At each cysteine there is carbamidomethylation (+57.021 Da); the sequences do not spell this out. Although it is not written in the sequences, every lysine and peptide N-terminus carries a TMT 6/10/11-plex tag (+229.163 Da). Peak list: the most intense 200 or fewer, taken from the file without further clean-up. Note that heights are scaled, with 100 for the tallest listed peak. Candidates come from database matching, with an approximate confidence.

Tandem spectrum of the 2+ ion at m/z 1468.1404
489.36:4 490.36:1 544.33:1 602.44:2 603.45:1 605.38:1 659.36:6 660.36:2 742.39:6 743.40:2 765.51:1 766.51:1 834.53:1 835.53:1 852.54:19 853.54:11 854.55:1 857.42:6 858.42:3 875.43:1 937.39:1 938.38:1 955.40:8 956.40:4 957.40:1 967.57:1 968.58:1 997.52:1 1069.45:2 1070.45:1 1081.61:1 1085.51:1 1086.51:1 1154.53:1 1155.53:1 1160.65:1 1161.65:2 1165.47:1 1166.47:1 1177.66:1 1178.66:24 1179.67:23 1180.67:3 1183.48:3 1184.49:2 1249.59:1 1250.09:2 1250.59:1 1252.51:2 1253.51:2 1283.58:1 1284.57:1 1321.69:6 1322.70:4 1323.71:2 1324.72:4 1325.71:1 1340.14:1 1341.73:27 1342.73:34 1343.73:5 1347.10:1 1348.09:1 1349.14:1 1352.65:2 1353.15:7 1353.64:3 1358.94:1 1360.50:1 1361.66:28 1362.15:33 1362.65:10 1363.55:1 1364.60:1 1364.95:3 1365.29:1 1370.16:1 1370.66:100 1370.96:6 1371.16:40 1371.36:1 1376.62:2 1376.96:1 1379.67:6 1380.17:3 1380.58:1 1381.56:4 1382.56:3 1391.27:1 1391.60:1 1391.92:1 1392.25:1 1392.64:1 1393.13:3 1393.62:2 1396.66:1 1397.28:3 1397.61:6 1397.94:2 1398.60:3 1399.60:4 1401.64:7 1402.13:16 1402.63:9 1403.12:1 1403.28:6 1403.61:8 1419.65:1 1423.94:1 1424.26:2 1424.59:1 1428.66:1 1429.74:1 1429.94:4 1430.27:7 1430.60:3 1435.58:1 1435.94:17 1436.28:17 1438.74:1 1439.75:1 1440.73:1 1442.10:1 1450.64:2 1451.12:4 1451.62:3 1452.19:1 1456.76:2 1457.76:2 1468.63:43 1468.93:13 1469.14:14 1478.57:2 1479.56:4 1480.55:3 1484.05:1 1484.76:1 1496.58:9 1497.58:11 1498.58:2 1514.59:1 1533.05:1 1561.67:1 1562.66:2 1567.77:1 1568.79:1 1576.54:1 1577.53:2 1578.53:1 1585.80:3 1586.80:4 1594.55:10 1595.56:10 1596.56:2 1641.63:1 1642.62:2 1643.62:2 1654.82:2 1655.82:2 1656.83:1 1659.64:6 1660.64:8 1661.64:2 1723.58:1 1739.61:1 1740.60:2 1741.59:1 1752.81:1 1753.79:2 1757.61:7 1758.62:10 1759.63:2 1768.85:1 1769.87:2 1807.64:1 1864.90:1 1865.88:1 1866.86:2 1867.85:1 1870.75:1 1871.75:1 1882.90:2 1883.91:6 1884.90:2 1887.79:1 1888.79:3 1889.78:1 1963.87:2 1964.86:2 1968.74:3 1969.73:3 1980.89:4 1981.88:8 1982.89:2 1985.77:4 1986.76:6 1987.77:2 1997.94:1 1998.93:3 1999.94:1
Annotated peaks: 489.36 y2 +LK, 602.44 y3 +I, 765.51 y4 +Y, 852.54 y5 +S, 967.57 y6 +D, 1081.61 y7 +N, 1178.66 y8 +P, 1341.73 y9 +Y, 1456.76 y10 +D, 1585.80 y11 +E, 1752.81 y12 +S(+79.97), 1980.89 y14 +NN, 544.33 b3 +LSN, 659.36 b4 +D, 955.40 b6 +T(+79.97)D, 1069.45 b7 +N, 1183.48 b8 +N, 1594.55 b11 +S(+79.97)ED, 1757.61 b12 +Y, 834.53 y5-H2O, 1160.65 y8-H2O, 1161.65 y8-NH3, 1438.74 y10-H2O, 1567.77 y11-H2O, 1654.82 y12-H3PO4, 1768.85 y13-H3PO4, 1882.90 y14-H3PO4, 1963.87 y14-NH3, 1997.94 y15-H3PO4, 742.39 b5-H3PO4, 857.42 b6-H3PO4, 937.39 b6-H2O, 1085.51 b8-H3PO4, 1165.47 b8-H2O, 1252.51 b9-H3PO4, 1381.56 b10-H3PO4, 1496.58 b11-H3PO4, 1576.54 b11-H2O, 1577.53 b11-NH3, 1659.64 b12-H3PO4, 1739.61 b12-H2O, 1740.60 b12-NH3, 1870.75 b14-H3PO4, 1985.77 b15-H3PO4, 490.36 y2 isotope, 603.45 y3 isotope, 660.36 b4 isotope, 743.40 b5-H3PO4 isotope, 766.51 y4 isotope, 835.53 y5-H2O isotope, 853.54 y5 isotope, 854.55 y5 2nd isotope, 858.42 b6-H3PO4 isotope, 956.40 b6 isotope, 957.40 b6 2nd isotope, 968.58 y6 isotope, 1070.45 b7 isotope, 1086.51 b8-H3PO4 isotope, 1166.47 b8-H2O isotope, 1179.67 y8 isotope, 1180.67 y8 2nd isotope, 1184.49 b8 isotope, 1253.51 b9-H3PO4 isotope, 1342.73 y9 isotope, 1343.73 y9 2nd isotope, 1382.56 b10-H3PO4 isotope, 1439.75 y10-H2O isotope, 1457.76 y10 isotope, 1497.58 b11-H3PO4 isotope, 1498.58 b11-H3PO4 2nd isotope, 1568.79 y11-H2O isotope, 1578.53 b11-NH3 isotope, 1586.80 y11 isotope, 1595.56 b11 isotope, 1596.56 b11 2nd isotope, 1655.82 y12-H3PO4 isotope, 1656.83 y12-H3PO4 2nd isotope, 1660.64 b12-H3PO4 isotope, 1661.64 b12-H3PO4 2nd isotope, 1741.59 b12-NH3 isotope, 1758.62 b12 isotope, 1759.63 b12 2nd isotope, 1769.87 y13-H3PO4 isotope, 1871.75 b14-H3PO4 isotope, 1964.86 y14-NH3 isotope, 1981.88 y14 isotope, 1982.89 y14 2nd isotope, 1986.76 b15-H3PO4 isotope, 1987.77 b15-H3PO4 2nd isotope, 1998.93 y15-H3PO4 isotope, 1999.94 y15-H3PO4 2nd isotope
Proposed peptides:
- LSNDT(+79.97)DNNS(+79.97)EDYPNDSYILK [95%]
PTMs: phosphorylation on T5 and phosphorylation on S9 | Calculated monoisotopic mass: 2934.2615 Da | Error: +1.6 ppm | Matched intensity: 41% | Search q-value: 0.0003 | Source protein: Zinc finger protein, putative (PF3D7_0409800, Q9U0I8) | Residues: 407-426 | Organism: Plasmodium falciparum | Order not fixed by the main ion series: L1-N3, T5-D6, L19-K20

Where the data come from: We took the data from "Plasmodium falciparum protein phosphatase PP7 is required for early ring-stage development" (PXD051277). Sample: Plasmodium falciparum 3D7. Protease for the digest: trypsin. MS/MS on Orbitrap Eclipse, fragmentation by CID.